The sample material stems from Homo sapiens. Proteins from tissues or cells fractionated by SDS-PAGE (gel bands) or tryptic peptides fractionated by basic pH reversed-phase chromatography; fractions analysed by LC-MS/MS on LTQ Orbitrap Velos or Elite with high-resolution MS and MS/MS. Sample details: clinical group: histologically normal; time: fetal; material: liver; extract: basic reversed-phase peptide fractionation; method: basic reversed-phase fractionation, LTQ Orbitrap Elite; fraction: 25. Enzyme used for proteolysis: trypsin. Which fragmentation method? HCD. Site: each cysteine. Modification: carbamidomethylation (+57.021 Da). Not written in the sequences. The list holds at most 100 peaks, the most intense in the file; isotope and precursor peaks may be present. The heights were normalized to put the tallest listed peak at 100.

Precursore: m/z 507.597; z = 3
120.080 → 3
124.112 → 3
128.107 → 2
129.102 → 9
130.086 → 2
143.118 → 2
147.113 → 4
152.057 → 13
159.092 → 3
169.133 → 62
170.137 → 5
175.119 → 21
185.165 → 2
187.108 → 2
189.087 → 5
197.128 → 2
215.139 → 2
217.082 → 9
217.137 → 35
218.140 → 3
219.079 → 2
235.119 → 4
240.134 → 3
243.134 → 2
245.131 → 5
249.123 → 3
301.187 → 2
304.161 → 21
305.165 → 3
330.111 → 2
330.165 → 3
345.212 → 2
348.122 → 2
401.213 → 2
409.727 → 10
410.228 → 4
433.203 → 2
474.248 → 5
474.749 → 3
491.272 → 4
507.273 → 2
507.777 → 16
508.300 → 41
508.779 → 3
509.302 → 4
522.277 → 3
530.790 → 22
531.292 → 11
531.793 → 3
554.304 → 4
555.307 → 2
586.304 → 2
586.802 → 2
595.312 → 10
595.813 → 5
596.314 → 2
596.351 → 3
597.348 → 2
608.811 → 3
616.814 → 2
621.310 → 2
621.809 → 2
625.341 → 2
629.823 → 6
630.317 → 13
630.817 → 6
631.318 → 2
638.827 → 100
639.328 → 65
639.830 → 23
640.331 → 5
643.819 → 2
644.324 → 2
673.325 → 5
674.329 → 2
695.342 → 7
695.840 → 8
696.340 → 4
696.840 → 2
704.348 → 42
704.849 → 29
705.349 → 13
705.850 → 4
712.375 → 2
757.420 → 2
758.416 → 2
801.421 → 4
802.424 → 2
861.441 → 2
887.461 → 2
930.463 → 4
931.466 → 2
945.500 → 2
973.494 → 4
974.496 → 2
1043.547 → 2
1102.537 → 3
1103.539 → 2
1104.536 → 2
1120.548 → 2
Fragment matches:
- 175.12: y(1) +R
- 304.16: y(2) +E
- 433.20: y(3) +E
- 409.73: y(6)^2 +KTR
- 474.25: y(7)^2 +E
- 530.79: y(8)^2 +L
- 595.31: y(9)^2 +E
- 638.83: y(10)^2 +S
- 704.35: y(11)^2 +M
- 245.13: b(2) +LM
- 673.33: y(5)-NH3
- 801.42: y(6)-NH3
- 401.21: y(6)-NH3^2
- 930.46: y(7)-NH3
- 1043.55: y(8)-NH3
- 522.28: y(8)-NH3^2
- 586.30: y(9)-H2O^2
- 586.80: y(9)-NH3^2
- 629.82: y(10)-H2O^2
- 630.32: y(10)-NH3^2
- 695.34: y(11)-H2O^2
- 695.84: y(11)-NH3^2
- 217.14: a(2)
- 189.09: SE-CO internal
- 215.14: EL-CO internal
- 217.08: SE internal
- 219.08: MS internal
- 243.13: EL internal
- 330.11: MSE-H2O internal
- 330.17: SEL internal
- 348.12: MSE internal
- 218.14: a(2)+i
- 305.17: y(2)+i
- 410.23: y(6)^2+i
- 474.75: y(7)^2+i
- 531.29: y(8)^2+i
- 531.79: y(8)^2+2i
- 595.81: y(9)^2+i
- 596.31: y(9)^2+2i
- 630.82: y(10)-NH3^2+i
- 631.32: y(10)-NH3^2+2i
- 639.33: y(10)^2+i
- 639.83: y(10)^2+2i
- 640.33: y(10)^2+3i
- 674.33: y(5)-NH3+i
- 696.34: y(11)-NH3^2+i
- 696.84: y(11)-NH3^2+2i
- 704.85: y(11)^2+i
- 705.35: y(11)^2+2i
- 705.85: y(11)^2+3i
- 802.42: y(6)-NH3+i
- 931.47: y(7)-NH3+i
Likeliest peptide: LMSELEKTREER (99%)
Elemental formula: C62H109N19O23S
Explained intensity: 69%
Protein: Spectrin alpha chain, erythrocytic 1 (SPTA1, P02549)
Location: 107-118
Taxon: Homo sapiens
Precursor neutral mass: 1519.769 Da